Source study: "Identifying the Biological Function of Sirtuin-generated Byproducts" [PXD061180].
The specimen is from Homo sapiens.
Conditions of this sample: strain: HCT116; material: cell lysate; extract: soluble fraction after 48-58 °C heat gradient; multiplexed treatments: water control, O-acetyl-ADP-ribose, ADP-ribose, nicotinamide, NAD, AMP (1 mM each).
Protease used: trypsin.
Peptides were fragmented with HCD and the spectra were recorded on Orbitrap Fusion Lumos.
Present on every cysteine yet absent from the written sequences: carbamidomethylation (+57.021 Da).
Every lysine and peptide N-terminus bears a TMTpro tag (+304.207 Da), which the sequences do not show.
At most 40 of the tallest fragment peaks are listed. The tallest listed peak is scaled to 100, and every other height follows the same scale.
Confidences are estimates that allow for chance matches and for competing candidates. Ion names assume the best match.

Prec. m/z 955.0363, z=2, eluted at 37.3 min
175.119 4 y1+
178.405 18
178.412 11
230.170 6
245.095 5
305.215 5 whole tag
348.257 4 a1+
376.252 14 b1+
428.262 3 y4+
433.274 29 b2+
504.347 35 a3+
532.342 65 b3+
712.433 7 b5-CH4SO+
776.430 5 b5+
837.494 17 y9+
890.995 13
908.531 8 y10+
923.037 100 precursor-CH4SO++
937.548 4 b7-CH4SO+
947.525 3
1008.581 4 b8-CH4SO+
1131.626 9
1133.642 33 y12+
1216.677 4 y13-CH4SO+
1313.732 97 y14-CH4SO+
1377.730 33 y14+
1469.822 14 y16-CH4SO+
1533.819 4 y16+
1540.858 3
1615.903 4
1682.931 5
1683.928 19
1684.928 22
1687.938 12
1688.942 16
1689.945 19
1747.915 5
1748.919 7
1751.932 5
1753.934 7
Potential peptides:
  AGVPM(+15.99)PQAPAGLAGPVR 0.98
PTMs: oxidation on M5
Formula: C78[13C]7H142N22[15N]2O23S
Precursor mass error: +0.2 ppm
Share of listed intensity explained: 72%
Backbone bonds with an ion: 8 of 16
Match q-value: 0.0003
Source protein: Small nuclear ribonucleoprotein-associated proteins B and B' (SNRPB, P14678)
Location: 116-132
Protein's organism: Homo sapiens
Termini: one end was not made by the enzyme